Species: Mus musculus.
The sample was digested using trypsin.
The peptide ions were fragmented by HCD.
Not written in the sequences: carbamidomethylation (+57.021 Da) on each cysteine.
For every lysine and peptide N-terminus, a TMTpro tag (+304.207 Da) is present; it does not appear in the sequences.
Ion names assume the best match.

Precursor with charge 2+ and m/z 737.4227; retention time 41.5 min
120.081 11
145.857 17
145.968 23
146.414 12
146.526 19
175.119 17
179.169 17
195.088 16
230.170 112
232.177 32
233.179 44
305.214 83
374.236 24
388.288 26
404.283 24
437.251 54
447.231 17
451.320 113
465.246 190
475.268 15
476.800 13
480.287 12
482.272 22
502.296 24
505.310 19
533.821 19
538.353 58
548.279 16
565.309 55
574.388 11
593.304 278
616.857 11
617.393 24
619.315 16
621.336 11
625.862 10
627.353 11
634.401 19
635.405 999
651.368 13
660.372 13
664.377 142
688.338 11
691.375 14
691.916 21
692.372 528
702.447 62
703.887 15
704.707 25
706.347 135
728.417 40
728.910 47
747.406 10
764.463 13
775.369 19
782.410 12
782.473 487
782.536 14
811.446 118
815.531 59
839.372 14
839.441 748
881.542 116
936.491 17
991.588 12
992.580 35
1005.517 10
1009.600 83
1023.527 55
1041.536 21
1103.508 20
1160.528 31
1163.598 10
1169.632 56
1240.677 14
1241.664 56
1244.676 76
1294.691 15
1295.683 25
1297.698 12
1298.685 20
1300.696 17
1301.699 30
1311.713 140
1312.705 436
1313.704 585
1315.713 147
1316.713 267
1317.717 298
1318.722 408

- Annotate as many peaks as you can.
  F immonium = 120.081 | intact tag = 305.214 | a_1 = 437.251 | y_1 = 451.320 | b_1 = 465.246 | y_2 = 538.353 | a_2 = 565.309 | b_2 = 593.304 | y_3-H2O = 617.393 | y_3 = 635.405 | a_3 = 664.377 | b_3 = 692.372 | p-H2O++ = 728.417 | p-NH3++ = 728.910 | y_4-H2O = 764.463 | y_4 = 782.473 | a_4 = 811.446 | b_4 = 839.441 | y_5 = 881.542 | b_5 = 936.491 | y_6-H2O = 991.588 | y_6-NH3 = 992.580 | b_6-H2O = 1005.517 | y_6 = 1009.600 | b_6 = 1023.527

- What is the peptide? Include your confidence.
  CQVFPSK
Reliability: almost certain
Not ruled out: -

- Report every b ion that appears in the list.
  b1, b2, b3, b4, b5 and b6.

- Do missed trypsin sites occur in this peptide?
  None.

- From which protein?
  Protein cereblon (Crbn, Q8C7D2), residues 208 to 214.

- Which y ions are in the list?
  y1, y2, y3, y4, y5 and y6.